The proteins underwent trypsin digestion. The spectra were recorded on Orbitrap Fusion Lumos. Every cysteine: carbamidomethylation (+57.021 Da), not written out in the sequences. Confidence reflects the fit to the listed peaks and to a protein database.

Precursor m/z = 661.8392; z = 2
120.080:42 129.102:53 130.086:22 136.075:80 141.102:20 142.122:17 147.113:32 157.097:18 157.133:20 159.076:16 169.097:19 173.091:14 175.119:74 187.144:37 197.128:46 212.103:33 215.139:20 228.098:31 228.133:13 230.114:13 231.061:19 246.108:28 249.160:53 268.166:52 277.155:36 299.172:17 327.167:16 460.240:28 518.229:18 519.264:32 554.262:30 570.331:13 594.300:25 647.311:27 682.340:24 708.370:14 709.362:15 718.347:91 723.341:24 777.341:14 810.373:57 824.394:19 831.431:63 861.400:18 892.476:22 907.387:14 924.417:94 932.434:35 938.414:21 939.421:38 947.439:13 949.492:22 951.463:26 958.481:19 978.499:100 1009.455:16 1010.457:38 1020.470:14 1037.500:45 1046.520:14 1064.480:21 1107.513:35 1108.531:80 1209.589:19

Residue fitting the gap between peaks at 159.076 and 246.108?
Taking the difference yields 87.032, in agreement with serine (S), residue mass 87.032.

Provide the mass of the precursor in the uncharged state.
Multiplying (m/z − 1.00728) by 2 gives a neutral mass of 1321.664 Da.

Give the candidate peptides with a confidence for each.
TGSVFLAQTQDR
Confidence: 99%
Not ruled out: none in contention

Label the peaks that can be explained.
175.119: y1+, 647.311: y5+, 718.347: y6+, 831.431: y7+, 978.499: y8+, 159.076: b2+, 246.108: b3+, 228.098: b3-H2O+, 327.167: b4-H2O+, 120.080: immonium F

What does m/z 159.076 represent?
The peak at m/z 159.076 is b2+: the first 2 residues (TG), charge 1+.

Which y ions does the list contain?
y1, y5, y6, y7 and y8.

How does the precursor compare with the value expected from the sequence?
Computed m/z 661.8386, giving +0.9 ppm error.

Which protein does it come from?
Pyruvate dehydrogenase phosphatase regulatory subunit, mitochondrial (PDPR, A0A6J2F873), residues 124 to 135.